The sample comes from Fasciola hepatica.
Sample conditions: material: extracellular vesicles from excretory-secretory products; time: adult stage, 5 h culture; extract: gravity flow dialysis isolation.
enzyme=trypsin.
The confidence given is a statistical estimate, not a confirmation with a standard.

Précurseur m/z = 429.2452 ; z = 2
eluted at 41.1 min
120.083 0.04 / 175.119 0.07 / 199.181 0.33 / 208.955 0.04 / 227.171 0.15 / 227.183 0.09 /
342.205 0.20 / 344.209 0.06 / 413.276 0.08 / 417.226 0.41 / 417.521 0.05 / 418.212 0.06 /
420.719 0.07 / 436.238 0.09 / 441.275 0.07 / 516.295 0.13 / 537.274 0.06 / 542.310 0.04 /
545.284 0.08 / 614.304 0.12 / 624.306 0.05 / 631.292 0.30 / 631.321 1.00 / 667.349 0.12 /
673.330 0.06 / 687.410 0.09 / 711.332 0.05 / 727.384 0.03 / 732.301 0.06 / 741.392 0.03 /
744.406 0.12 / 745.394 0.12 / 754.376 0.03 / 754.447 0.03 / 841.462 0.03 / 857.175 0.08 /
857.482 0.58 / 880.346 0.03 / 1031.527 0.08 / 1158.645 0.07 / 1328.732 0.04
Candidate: LLDVGGQR (0.99)
Mods: none
Formula: C36H64N12O12
Calculated monoisotopic mass: 856.4767 Da
Precursor error: -1.0 ppm
Bonds covered: 5 of 7
Precursor neutral mass: 856.476 Da
Annotated peaks:
ion	m/z
y(6)	631.32
y(4)	417.23
a(2)	199.18
b(3)	342.21
y(5)	516.30
y(7)	744.41
y(1)	175.12
b(4)	441.28
y(7)-NH3	727.38